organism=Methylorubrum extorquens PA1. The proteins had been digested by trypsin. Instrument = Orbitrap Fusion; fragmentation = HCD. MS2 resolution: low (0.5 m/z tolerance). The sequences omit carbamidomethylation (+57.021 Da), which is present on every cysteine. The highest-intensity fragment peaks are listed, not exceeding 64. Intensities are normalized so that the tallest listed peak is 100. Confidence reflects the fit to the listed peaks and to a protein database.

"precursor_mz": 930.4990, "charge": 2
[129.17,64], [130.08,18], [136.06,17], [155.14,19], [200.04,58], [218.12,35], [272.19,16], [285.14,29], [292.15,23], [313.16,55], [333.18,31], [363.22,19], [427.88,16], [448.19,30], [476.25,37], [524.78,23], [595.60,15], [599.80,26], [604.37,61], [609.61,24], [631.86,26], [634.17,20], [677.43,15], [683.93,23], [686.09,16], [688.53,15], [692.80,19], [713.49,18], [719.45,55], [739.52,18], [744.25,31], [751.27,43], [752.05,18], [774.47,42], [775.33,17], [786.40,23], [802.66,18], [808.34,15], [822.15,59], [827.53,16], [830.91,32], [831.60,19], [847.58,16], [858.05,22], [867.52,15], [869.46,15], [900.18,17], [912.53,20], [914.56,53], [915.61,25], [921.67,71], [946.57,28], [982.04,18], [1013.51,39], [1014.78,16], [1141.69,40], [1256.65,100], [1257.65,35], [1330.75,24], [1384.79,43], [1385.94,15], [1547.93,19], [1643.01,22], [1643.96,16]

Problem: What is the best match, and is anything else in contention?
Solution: GAALYKDKVYFGTLDAK
Assignment confidence: 99%

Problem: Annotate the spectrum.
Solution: b2 or y1-H2O 129.17; Y immonium 136.06; b3 200.04; y2 218.12; a4 285.14; b4 313.16; y3 333.18; a5 448.19; b5 476.25; y6 or b6 604.37; y12-H2O²⁺ 683.93; y12²⁺ 692.80; b7 719.45; y7 751.27; y13²⁺ 774.47; b15²⁺ or y14-H2O²⁺ 822.15; y14²⁺ 830.91; b8 847.58; y8 914.56; y8 M+1 915.61; precursor-H2O²⁺ 921.67; b9 946.57; y9 1013.51; y10 1141.69; y11 1256.65; y11 M+1 1257.65; y12 1384.79; y12 M+1 1385.94; y13 1547.93

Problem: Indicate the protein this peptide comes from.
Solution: Dehydrogenase (BK022_18175, A0A1S1P2Q2), residues 137 to 153; the same sequence is also encoded elsewhere (other genes: 1).